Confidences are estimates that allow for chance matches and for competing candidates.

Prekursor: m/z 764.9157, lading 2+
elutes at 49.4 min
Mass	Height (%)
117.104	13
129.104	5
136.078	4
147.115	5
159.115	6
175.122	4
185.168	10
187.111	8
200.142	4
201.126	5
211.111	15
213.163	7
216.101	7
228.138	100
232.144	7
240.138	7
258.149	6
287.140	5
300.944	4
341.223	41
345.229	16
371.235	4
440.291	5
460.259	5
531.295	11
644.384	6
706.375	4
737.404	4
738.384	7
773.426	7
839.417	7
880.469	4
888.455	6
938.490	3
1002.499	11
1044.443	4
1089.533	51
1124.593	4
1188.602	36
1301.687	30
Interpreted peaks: 228.138 is b2, 1089.533 is y10, 341.223 is b3, 1188.602 is y11, 1301.687 is y12, 345.229 is y3, 211.111 is b2-NH3, 1002.499 is y9, 531.295 is y5, 185.168 is internal-IV-CO, 187.111 is internal-VS, 232.144 is y2, 213.163 is internal-IV, 738.384 is b7-H2O, 773.426 is y7, 159.115 is internal-VS-CO, 888.455 is y8, 644.384 is y6, 460.259 is y4, 440.291 is b4, 200.142 is a2, 175.122 is y1, 706.375 is y13-H2O²⁺
Plausible peptides:
- VQIVSNDEIADLGR (almost certain)
Modifications: none
Intensity explained: 82%
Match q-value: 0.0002
Measured neutral mass: 1527.817 Da

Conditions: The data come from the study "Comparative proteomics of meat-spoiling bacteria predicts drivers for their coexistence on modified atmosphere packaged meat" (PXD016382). Recorded for this sample: material: bacterial cells; medium: meat simulation medium; time: exponential growth phase. Proteolytic enzyme: trypsin. Instrument: Q Exactive HF-X; fragmentation: HCD.